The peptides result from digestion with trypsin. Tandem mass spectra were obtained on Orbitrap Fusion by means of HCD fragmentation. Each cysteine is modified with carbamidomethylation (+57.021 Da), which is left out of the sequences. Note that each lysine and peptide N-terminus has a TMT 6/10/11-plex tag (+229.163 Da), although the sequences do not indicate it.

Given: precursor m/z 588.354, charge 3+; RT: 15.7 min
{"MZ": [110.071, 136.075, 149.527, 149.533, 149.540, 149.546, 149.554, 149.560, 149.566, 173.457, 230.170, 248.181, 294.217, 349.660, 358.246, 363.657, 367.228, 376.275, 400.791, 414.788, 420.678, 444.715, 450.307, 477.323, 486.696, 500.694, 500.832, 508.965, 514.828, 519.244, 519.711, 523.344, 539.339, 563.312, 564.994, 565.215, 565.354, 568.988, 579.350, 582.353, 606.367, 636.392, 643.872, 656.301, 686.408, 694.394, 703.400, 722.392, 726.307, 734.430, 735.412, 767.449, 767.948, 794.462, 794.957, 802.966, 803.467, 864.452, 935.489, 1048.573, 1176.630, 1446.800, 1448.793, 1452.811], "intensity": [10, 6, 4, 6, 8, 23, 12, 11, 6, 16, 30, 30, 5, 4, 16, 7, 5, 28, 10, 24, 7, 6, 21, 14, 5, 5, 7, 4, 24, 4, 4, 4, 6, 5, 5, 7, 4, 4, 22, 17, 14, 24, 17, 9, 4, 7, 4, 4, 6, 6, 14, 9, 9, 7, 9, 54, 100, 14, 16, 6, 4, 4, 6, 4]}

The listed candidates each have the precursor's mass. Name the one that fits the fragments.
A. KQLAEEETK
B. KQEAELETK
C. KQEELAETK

A fits best. In terms of matched b and y ions, the counts are 16 for A, 10 for B and 10 for C.

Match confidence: firm
Fragment ions: 230.170 whole tag; 294.217 b1++; 358.246 b2++; 376.275 y1; 414.788 b3++; 450.307 b4++; 477.323 y2; 514.828 b5++; 579.350 b6++; 582.353 parent-H2O+++; 606.367 y3; 643.872 b7++; 694.394 b8++; 735.412 y4; 864.452 y5; 935.489 y6; 1048.573 y7; 1176.630 y8